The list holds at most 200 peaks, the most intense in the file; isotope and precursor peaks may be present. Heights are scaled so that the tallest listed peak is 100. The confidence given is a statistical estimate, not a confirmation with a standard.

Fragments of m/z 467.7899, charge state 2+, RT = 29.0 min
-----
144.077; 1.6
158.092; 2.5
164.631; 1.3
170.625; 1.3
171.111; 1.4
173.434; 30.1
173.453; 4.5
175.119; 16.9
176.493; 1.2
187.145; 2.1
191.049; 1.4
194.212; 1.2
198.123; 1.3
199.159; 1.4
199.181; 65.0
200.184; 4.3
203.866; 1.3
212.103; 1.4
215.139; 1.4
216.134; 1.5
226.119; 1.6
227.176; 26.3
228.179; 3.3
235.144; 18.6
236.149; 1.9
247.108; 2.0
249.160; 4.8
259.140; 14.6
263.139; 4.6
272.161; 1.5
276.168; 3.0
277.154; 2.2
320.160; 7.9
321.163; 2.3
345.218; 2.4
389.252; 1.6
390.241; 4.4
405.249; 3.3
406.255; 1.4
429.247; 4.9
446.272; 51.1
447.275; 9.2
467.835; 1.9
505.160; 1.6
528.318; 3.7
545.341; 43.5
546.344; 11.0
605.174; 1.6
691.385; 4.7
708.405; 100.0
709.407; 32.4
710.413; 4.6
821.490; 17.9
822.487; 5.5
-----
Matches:
- LLYVGITR (0.99)
Modifications: none
Chemical formula: C44H75N11O11
Error: +0.5 ppm
Bonds covered: 7 of 7
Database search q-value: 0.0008
Taxon: Clostridioides difficile
Order taken from the database: none
Assignments: y1 = 175.119, y2 = 276.168, y3 = 389.252, y4 = 446.272, y5 = 545.341, y6 = 708.405, y7 = 821.490, b2 = 227.176, b3 = 390.241, y1-NH3 = 158.092, y2-NH3 = 259.140, y4-NH3 = 429.247, b5-H2O = 528.318, a2 = 199.181, internal-GI = 171.111, internal-IT-CO = 187.145, internal-IT = 215.139, internal-YV-CO = 235.144, internal-LY-CO = 249.160, internal-YV = 263.139, internal-GIT = 272.161, internal-LY = 277.154, internal-YVG = 320.160, a2 M+1 = 200.184, b2 M+1 = 228.179, internal-YV-CO M+1 = 236.149, internal-YVG M+1 = 321.163, y4 M+1 = 447.275, y5 M+1 = 546.344, y6 M+1 = 709.407, y6 M+2 = 710.413, y7 M+1 = 822.487

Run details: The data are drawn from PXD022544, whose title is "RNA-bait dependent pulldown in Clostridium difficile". The sample originates from Clostridioides difficile 630. Sample conditions: strain: 630; material: cell lysate; extract: RNA-bait pull-down eluate (streptavidin beads). The sample was digested using trypsin. Data were collected with HCD fragmentation on Orbitrap Fusion.